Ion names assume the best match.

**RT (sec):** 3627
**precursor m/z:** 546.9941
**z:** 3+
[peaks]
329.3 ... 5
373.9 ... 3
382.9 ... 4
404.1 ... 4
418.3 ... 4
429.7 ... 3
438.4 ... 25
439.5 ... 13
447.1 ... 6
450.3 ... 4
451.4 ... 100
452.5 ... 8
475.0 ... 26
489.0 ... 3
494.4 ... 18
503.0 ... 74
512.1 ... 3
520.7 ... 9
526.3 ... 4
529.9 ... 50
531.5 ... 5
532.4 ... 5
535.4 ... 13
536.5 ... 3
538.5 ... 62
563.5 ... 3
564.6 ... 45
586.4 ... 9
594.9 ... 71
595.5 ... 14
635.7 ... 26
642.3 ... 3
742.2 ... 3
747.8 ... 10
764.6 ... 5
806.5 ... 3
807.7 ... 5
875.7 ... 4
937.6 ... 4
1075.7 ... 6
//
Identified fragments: 373.9: y4-18^2, 382.9: y4^2, 447.1: y5^2, 451.4: y1, 452.5: y1 M+1, 503.0: b6^2, 538.5: b7^2, 564.6: y2, 594.9: b8^2, 635.7: y3, 747.8: b4 or y4-17, 764.6: y4, 875.7: b5, 1075.7: b7
Proposed peptides:
1. (+304.21)-INTNQEALK(+304.21) (0.99)
Modifications: a TMTpro tag on the N-terminus and a TMTpro tag on K9; Formula: C59[13C]14H125N15[15N]4O22; Calculated mass: 1637.9598 Da; Mass error: +0.4 ppm; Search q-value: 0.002; Protein match: V-type proton ATPase 116 kDa subunit a 1 (Atp6v0a1, Q9Z1G4); Residues: 111-119; Species: Mus musculus; Observed mass: 1637.960 Da; Termini: one end was not made by the enzyme; Order not fixed by the main ion series: I1-N4

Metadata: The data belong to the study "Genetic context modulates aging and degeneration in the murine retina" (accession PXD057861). Source organism: Mus musculus. Recorded for this sample: material: retina; mixed conditions: nine mouse strains at 4, 12 and 18 months, both sexes, plus pooled carrier channel. Protease for the digest: trypsin. The instrument in this experiment was Orbitrap Eclipse; ions were fragmented by CID. The fragment scans are low resolution (about ±0.5 m/z).